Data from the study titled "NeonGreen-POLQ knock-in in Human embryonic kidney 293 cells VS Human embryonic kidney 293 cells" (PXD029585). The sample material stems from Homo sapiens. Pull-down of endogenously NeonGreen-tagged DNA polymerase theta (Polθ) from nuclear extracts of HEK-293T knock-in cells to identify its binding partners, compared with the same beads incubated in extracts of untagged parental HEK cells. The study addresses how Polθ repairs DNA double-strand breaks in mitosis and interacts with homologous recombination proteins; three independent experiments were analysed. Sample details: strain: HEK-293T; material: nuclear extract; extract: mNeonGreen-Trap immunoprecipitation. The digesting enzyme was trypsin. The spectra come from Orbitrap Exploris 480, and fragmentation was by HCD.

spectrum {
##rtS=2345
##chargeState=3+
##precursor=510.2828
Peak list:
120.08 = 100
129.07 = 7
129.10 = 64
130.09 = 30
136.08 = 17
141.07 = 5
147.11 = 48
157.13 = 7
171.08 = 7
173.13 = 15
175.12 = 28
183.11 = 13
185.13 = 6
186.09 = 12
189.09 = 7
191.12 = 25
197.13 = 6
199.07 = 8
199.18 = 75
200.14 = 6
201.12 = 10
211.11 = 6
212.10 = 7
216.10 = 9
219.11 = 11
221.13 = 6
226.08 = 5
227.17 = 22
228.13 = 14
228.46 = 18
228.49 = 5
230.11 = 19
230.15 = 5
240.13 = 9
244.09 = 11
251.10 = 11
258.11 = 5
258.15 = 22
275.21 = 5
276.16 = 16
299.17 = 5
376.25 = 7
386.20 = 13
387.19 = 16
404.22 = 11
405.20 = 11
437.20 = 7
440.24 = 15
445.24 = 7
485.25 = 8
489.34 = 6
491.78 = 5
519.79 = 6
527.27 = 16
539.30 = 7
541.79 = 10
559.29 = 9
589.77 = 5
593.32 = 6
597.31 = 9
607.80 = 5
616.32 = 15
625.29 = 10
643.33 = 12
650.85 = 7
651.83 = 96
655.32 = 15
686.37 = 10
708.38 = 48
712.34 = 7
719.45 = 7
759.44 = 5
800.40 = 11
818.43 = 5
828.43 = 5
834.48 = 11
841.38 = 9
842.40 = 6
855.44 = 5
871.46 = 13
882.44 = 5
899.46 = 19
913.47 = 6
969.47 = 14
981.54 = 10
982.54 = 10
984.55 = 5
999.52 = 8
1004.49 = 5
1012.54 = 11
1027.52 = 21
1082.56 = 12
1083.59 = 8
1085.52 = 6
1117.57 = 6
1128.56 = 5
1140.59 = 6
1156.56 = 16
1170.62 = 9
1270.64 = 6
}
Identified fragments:
  129.10 y1-H2O
  130.09 y1-NH3
  147.11 y1
  199.18 a2
  227.17 b2
  258.15 y2-H2O
  276.16 y2
  299.17 internal LAN
  386.20 y3-H2O
  387.19 y3-NH3
  404.22 y3
  445.24 y7^2+
  559.29 y9^2+
  607.80 y10-NH3^2+
  616.32 y10^2+
  643.33 y11-NH3^2+
  651.83 y11^2+
  708.38 y12^2+
  871.46 y7-H2O
  1004.49 y8
  1117.57 y9
Proposed peptides:
* ILANLDRETVQEK, 0.99
Modified residues: none
Formula: C65H113N19O23
Precursor mass error: +0.6 ppm
Backbone bonds with an ion: 9 of 12
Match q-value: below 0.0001
Neutral mass: 1527.827 Da
Looks chimeric with: AFTQLSNLQSHQR, charge 3, m/z 510.60; its peaks: y1 175.12, b2 219.11, y3 440.24, y4 527.27, y5 655.32, y9 1082.56